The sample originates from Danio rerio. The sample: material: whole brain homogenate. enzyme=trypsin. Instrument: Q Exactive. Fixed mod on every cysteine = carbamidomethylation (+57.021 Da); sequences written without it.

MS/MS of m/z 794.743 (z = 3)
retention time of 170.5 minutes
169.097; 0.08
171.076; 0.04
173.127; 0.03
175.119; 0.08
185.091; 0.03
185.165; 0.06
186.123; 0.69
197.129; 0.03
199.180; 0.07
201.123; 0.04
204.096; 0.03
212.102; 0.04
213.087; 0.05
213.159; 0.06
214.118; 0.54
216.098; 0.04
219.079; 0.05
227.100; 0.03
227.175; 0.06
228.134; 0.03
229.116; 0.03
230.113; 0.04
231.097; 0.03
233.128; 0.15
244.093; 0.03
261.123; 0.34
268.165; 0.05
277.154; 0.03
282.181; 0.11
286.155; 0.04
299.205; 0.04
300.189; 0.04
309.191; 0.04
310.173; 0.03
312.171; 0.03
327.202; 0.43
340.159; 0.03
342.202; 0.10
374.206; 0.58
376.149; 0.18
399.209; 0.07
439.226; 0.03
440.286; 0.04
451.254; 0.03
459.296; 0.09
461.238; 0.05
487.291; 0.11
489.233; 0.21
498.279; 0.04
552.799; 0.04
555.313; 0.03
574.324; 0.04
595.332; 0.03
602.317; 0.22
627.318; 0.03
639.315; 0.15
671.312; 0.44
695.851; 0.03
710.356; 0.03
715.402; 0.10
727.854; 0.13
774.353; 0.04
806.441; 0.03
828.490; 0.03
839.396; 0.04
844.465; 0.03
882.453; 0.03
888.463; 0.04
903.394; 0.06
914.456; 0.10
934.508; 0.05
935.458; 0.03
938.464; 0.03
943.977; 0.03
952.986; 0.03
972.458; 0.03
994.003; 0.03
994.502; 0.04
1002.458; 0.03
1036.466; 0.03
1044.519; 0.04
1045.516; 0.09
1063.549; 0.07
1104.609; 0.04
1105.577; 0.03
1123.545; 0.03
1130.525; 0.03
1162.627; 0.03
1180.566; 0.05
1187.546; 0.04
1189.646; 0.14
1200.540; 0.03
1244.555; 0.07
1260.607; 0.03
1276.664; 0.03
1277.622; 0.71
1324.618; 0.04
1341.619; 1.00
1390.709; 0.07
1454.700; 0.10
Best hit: NVLLDPYLLPGGGAVEM[+15.9949]EVSHR
Chance of being right: 0.99
Could also be: n/a
Calculated monoisotopic mass: 2381.2049 Da
Explained intensity: 77%
Bond coverage: 16 of 21
Organism: Danio rerio
Measured neutral mass: 2381.207 Da
Ions assigned:
1341.619  y13
1277.622  y13-CH4SO
186.123  a2
374.206  int. PYL
214.118  b2
671.312  y13++
327.202  b3
261.123  int. PY
489.233  int. LDPY
376.149  int. DPY
233.128  int. PY-CO
639.315  y13-CH4SO++
727.854  y14++
487.291  int. PYLL
914.456  y17++
342.202  int. LLD
1454.700  y14
175.119  y1
199.180  int. LL-CO
1244.555  y12
1390.709  y14-CH4SO
399.209  y3
903.394  y7
227.175  int. LL
185.165  int. VL-CO
213.159  int. VL
1180.566  y12-CH4SO
213.087  int. DP
268.165  int. LPG
839.396  y7-CH4SO
774.353  y6
299.205  a3
498.279  y4
212.102  int. PGG
440.286  b4
1187.546  y11
201.123  int. LD-CO
309.191  b3-H2O
340.159  int. PGGGA
310.173  b3-NH3
277.154  int. YL
1002.458  y8
228.134  int. GAV
938.464  y8-CH4SO
882.453  y17-CH4SO++
1123.545  y11-CH4SO
710.356  y6-CH4SO
439.226  int. PGGGAV
695.851  y14-CH4SO++
185.091  int. DP-CO
1130.525  y10
555.313  b5
229.116  int. LD
627.318  y5